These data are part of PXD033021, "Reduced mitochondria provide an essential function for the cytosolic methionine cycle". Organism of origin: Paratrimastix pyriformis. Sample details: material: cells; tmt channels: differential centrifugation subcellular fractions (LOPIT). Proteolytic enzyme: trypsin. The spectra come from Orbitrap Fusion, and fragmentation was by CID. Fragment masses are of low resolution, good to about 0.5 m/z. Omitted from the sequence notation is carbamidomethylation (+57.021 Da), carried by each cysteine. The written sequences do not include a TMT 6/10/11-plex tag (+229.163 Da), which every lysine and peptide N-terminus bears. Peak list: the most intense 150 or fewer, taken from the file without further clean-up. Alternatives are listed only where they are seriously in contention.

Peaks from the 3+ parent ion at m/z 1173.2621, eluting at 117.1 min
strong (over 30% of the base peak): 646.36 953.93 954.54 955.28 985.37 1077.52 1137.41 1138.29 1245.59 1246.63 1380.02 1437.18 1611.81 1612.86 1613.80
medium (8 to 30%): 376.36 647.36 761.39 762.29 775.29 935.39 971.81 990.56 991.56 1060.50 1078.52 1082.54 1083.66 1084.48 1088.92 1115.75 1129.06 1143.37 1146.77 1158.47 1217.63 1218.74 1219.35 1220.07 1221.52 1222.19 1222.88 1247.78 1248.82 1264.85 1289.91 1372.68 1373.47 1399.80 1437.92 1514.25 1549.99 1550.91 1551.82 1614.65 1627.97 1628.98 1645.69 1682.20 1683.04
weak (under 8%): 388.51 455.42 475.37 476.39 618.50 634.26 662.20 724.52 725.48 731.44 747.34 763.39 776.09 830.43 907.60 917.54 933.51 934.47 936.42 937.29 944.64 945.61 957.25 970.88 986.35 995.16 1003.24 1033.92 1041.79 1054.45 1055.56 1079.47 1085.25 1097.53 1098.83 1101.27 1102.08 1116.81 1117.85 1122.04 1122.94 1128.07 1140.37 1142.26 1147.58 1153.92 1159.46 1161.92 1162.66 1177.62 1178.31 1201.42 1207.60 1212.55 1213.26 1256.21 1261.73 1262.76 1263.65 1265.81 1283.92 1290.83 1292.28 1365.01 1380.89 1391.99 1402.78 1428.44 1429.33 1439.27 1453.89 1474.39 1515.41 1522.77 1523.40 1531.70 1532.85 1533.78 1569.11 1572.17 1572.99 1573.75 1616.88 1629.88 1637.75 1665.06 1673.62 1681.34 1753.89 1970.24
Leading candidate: GTNCLCFYPGPDKPYLVSGGDDGNVK - confident, 99%
PTMs: only the fixed ones
Calculated mass: 3516.7626 Da
Precursor error: +0.5 ppm
Share of listed intensity explained: 43%
Bonds covered: 17 of 25
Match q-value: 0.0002
Protein match: Coatomer subunit beta' (PAPYR_10407, A0ABQ9YMM1)
Precursor neutral mass: 3516.764 Da
Order taken from the database: G1-C4, P11-D12, P14-Y15, L16-V17, G20-D21, G23-N24
Peak labels: 376.36 y1+, 475.37 y2+, 646.36 y4+, 761.39 y5+, 933.51 y7+, 990.56 y8+, 1077.52 y9+, 1289.91 y11+, 1549.99 y13+, 953.93 y14++, 1088.92 y17++, 1137.41 y18++, 1218.74 y19++, 1292.28 y20++, 1372.68 y21++, 662.20 b4+, 935.39 b6+, 1082.54 b7+, 1245.59 b8+, 1399.80 b10+, 1611.81 b12+, 985.37 b13++, 1221.52 b17++, 1264.85 b18++, 1437.18 b22++, 917.54 b6-H2O+, 1217.63 a8+, 775.29 b5+ or y13++, 1060.50 y9-NH3+ or y16++, 647.36 y4+ iso1, 762.29 y5+ iso1, 934.47 y7+ iso1, 936.42 b6+ iso1, 1078.52 y9+ iso1, 1290.83 y11+ iso1, 1550.91 y13+ iso1, 1612.86 b12+ iso1